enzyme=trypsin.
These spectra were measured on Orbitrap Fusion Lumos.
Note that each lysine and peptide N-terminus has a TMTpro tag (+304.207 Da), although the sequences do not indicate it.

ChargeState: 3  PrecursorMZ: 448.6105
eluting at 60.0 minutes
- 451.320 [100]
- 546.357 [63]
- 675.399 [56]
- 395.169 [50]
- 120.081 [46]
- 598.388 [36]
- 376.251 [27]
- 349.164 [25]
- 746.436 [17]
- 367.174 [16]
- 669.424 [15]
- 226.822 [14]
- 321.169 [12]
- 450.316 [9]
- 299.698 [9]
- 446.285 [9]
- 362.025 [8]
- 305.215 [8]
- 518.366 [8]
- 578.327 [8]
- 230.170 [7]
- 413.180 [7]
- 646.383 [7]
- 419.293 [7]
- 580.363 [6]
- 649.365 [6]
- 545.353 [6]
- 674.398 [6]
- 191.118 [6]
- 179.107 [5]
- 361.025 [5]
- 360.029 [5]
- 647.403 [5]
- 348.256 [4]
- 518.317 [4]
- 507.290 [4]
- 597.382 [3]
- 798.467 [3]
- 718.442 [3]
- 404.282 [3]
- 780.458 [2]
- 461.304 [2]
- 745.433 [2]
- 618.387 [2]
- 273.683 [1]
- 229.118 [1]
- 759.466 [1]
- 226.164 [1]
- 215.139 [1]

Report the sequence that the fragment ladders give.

Neutral mass 1342.810 Da (precursor m/z 448.6105, 3+).

The y ladder begins at 19.018 (water plus a proton) and is read from the C-terminus:
y1 451.320: +432.302 = K(+304.21)
y2 598.388: +147.068 = F
y3 669.424: +71.036 = A
y4 798.467: +129.043 = E
Last y ion to whole peptide (MH+): 545.35 = maybe L/I + Q, after taking off the terminal +304.21; order not shown

The b series is read from the N-terminus and starts from a proton (1.007):
b1 376.251: +375.244 = A with the terminal +304.21
b3 546.357: +170.106 = maybe A + V, or G + L/I; order not shown
b4 675.399: +129.042 = E
b5 746.436: +71.037 = A
Last b -> MH+ - H2O (whole peptide): 579.37 = maybe F + K(+304.21); order not shown

Result: A<gap 170.106>EAFK, incomplete where a mass is shown.

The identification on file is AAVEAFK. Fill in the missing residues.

AV accounts for the 170.106 gap (calc. 170.106).
The whole peptide comes to 1342.811 Da, against 1342.810 measured.

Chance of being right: 98%
Peaks accounted for: 120.081 imm. F, 226.164 y1(2+), 229.118 int. VE, 299.698 y2(2+), 305.215 tag ion, 348.256 a1, 376.251 b1, 419.293 a2, 451.320 y1, 518.366 a3, 546.357 b3, 598.388 y2, 647.403 a4, 669.424 y3, 675.399 b4, 718.442 a5, 746.436 b5, 780.458 y4-H2O, 798.467 y4